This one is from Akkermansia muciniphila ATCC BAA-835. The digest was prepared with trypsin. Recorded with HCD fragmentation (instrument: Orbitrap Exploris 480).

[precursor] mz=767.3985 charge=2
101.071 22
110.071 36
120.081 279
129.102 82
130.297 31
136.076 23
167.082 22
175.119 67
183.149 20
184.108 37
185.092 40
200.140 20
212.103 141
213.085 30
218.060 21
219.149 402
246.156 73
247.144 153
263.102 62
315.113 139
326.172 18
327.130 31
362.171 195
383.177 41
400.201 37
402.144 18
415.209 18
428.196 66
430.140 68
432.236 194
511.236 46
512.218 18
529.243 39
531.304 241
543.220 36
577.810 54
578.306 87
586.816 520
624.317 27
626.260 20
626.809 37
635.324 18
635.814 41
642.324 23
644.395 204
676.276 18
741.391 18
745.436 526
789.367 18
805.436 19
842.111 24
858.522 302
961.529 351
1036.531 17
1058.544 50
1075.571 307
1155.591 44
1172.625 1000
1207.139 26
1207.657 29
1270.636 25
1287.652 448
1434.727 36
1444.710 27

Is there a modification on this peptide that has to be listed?
No reportable modification.

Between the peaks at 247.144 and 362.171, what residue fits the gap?
Taking the difference yields 115.027, in agreement with aspartate (D), residue mass 115.027.

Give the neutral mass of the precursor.
By the relation M = (m/z − 1.00728) × 2, M is 1532.782 Da.

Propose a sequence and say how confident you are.
VFDPNCLTIVWAR
How sure: firm
Other possibilities: nothing close

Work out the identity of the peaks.
120.081 -> immonium F | 175.119 -> y1 | 184.108 -> int(PN-CO) | 185.092 -> int(DP-CO) | 212.103 -> int(PN) | 213.085 -> int(DP) | 218.060 -> int(NC) | 219.149 -> a2 | 246.156 -> y2 | 247.144 -> b2 | 263.102 -> int(FD) | 315.113 -> int(PNC) | 327.130 -> int(DPN) | 362.171 -> b3 | 415.209 -> y3-NH3 | 428.196 -> int(PNCL) | 430.140 -> int(DPNC) | 432.236 -> y3 | 529.243 -> int(PNCLT) | 531.304 -> y4 | 577.810 -> y10-H2O^2+ | 578.306 -> y10-NH3^2+ | 586.816 -> y10^2+ | 635.324 -> y11-H2O^2+ | 635.814 -> y11-NH3^2+ | 642.324 -> int(PNCLTI) | 676.276 -> b6 | 745.436 -> y6 | 789.367 -> b7 | 858.522 -> y7 | 961.529 -> y8 | 1058.544 -> y9-NH3 | 1075.571 -> y9 | 1155.591 -> y10-NH3 | 1172.625 -> y10 | 1270.636 -> b11-H2O | 1287.652 -> y11 | 1434.727 -> y12

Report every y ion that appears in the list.
y1, y2, y3, y4, y6, y7, y8, y9, y10, y11 and y12.

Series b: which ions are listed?
b2, b3, b6 and b7.

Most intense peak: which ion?
m/z 1172.625, ion y10, the last 10 residues (PNCLTIVWAR), charge 1+.

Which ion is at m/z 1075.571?
The ion at m/z 1075.571 is y9, corresponding to the last 9 residues (NCLTIVWAR), charge 1+.